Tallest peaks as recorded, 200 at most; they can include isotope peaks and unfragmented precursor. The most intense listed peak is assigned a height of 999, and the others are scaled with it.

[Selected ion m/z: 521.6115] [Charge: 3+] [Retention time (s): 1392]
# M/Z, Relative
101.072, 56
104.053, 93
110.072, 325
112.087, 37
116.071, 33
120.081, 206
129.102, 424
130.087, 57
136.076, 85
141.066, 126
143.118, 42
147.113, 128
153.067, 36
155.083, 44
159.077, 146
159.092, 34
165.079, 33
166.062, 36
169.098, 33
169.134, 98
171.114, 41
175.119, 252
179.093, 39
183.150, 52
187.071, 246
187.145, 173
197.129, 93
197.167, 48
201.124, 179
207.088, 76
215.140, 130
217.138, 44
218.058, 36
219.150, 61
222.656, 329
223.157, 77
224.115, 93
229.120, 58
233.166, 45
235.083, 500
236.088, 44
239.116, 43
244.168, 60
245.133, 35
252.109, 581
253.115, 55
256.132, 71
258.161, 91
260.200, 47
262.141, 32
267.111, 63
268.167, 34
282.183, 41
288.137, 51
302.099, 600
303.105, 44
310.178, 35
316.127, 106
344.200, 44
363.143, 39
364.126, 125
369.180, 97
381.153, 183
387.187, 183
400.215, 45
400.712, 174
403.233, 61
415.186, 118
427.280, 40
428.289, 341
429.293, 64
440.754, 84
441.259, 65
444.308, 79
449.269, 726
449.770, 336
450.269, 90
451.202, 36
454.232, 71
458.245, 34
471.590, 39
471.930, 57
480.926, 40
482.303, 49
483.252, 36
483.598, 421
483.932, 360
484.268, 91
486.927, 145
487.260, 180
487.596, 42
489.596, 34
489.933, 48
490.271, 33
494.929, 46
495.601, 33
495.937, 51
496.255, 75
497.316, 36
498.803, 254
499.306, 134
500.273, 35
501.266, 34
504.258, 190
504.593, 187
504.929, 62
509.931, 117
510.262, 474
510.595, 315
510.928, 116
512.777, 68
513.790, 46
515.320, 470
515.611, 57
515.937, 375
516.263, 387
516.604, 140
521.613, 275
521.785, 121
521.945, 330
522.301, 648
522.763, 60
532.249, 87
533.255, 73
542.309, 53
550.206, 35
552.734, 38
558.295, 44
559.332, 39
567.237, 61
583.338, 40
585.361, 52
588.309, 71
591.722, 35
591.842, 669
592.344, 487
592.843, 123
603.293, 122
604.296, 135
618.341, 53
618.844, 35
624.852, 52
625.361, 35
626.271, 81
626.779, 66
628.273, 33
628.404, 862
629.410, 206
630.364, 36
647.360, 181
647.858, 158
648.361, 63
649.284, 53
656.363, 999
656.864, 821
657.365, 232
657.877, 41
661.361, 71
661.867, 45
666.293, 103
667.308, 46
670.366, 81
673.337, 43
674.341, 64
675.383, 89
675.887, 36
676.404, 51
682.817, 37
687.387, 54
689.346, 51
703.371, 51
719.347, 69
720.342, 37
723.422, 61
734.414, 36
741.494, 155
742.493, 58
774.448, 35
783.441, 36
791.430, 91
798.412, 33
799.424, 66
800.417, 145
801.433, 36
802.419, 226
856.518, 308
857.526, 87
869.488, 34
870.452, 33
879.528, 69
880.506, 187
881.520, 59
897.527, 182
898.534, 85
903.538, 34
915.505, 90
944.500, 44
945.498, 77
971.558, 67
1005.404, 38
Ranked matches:
- NHEWVPIQDLRR 99%
Modified residues: none
Elemental formula: C69H107N23O19
Cleavages seen: 9 of 11
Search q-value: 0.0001
Precursor neutral mass: 1561.813 Da
Stretches of unproven order: P6-I7, L10-R11
Peak annotations: 656.36 (y10^2); 656.86 (y10^2 isotope); 449.27 (y7^2); 591.84 (y9^2); 252.11 (b2); 235.08 (b2-NH3); 592.34 (y9^2 isotope); 483.60 (y11^3); 515.94 (p-NH3^3); 483.93 (y11^3 isotope); 449.77 (y7^2 isotope); 521.95 (p^3 isotope); 222.66 (y3^2); 110.07 (imm H); 521.61 (p^3); 498.80 (y8^2); 175.12 (y1); 657.37 (y10^2 2nd isotope); 880.51 (y7-NH3); 381.15 (b3); 897.53 (y7); 647.36 (y10-H2O^2); 647.86 (y10-H2O^2 isotope); 499.31 (y8^2 isotope); 364.13 (b3-NH3); 592.84 (y9^2 2nd isotope); 224.12 (a2); 484.27 (y11^3 2nd isotope); 450.27 (y7^2 2nd isotope); 898.53 (y7 isotope); 440.75 (y7-NH3^2); 670.37 (y5-NH3); 444.31 (y3); 223.16 (y3^2 isotope); 454.23 (int. PIQD); 441.26 (y7-NH3^2 isotope); 648.36 (y10-H2O^2 2nd isotope); 567.24 (b4); 515.61 (p-H2O^3); 101.07 (imm Q); 253.12 (b2 isotope); 687.39 (y5); 542.31 (y4-NH3); 236.09 (b2-NH3 isotope); 344.20 (y5^2); 427.28 (y3-NH3); 363.14 (b3-H2O); 559.33 (y4); 112.09 (imm R-NH3); 783.44 (y6-NH3); 550.21 (b4-NH3); 159.09 (imm W)
Likely co-fragmented peptide: ADDIISPALK/2 at m/z 521.79, with 147.11 (y1); 187.07 (b2); 302.10 (b3); 428.29 (y4); 515.32 (y5); 628.40 (y6); 856.52 (y8)

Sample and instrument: The study's record names Nitratidesulfovibrio vulgaris str. Hildenborough and Methanococcus maripaludis S2. Conditions of this sample: treatment: monoculture; material: whole cells; medium: CCMA medium, anaerobic, 37 °C; time: stationary phase. Proteolysis: trypsin. Instrument = Orbitrap Exploris 480; fragmentation = HCD.